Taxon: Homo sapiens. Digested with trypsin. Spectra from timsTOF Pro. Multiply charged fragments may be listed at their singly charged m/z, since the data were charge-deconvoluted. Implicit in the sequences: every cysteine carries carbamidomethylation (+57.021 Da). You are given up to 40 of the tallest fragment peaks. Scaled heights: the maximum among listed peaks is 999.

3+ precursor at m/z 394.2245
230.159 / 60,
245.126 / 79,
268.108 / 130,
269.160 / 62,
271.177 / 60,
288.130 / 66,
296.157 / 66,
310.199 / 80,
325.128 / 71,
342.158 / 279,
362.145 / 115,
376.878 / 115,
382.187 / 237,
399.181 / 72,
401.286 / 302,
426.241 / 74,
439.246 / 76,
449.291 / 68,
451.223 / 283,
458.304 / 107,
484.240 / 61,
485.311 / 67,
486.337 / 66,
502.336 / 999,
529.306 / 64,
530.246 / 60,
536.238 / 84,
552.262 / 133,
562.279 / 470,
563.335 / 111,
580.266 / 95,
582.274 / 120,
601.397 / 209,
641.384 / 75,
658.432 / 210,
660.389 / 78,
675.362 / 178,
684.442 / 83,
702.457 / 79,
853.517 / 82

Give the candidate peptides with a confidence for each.
GHFHTVTLLR (0.99)

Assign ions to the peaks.
271.177 = y2-NH3+, 342.158 = b3+, 401.286 = y3+, 485.311 = y4-NH3+, 502.336 = y4+, 580.266 = b5+, 601.397 = y5+, 684.442 = y6-H2O+, 702.457 = y6+

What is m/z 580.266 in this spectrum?
The peak at m/z 580.266 comes from b5+, that is, the first 5 residues (GHFHT), charge 1+.

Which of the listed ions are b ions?
b3 and b5.

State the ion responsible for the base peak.
Peak at m/z 502.336, assigned y4+: the last 4 residues (TLLR), charge 1+.

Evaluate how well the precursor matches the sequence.
Referenced to the computed m/z of 394.2244, the error is +0.3 ppm.